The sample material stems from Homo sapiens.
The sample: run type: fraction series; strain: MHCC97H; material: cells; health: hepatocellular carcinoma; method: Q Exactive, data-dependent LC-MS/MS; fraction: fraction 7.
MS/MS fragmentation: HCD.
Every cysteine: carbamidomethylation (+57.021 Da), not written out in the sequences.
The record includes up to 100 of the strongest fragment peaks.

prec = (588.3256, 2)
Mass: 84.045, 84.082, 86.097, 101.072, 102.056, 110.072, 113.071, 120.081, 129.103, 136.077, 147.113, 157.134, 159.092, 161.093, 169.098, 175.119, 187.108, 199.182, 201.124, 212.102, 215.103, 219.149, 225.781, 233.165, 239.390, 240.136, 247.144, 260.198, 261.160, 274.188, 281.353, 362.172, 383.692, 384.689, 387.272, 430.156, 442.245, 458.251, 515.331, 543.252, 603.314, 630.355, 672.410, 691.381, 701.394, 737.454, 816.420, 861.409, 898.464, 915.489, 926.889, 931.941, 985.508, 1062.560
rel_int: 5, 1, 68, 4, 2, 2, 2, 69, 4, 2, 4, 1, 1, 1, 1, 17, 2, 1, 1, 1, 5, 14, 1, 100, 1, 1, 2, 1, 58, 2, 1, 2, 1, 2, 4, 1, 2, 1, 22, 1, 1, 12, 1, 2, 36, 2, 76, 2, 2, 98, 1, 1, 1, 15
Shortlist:
- IFVDADQIVR, uncertain
- LFVDADQIVR, uncertain
These differ only by I and L, which have the same mass.
Precursor neutral mass: 1174.637 Da
Explained peaks for the leading candidate:
immonium Q-NH3: 84.045
immonium L/I: 86.097
immonium Q: 101.072
immonium F: 120.081
y1+: 175.119
internal VD-CO: 187.108
internal VD: 215.103
internal FV-CO: 219.149
a2+: 233.165
internal FV: 247.144
b2+: 261.160
y2+: 274.188
internal FVD: 362.172
y3+: 387.272
internal DADQ: 430.156
y8++: 458.251
y4+: 515.331
y5+: 630.355
y6+: 701.394
y7+: 816.420
y8-NH3+: 898.464
y8+: 915.489
y9+: 1062.560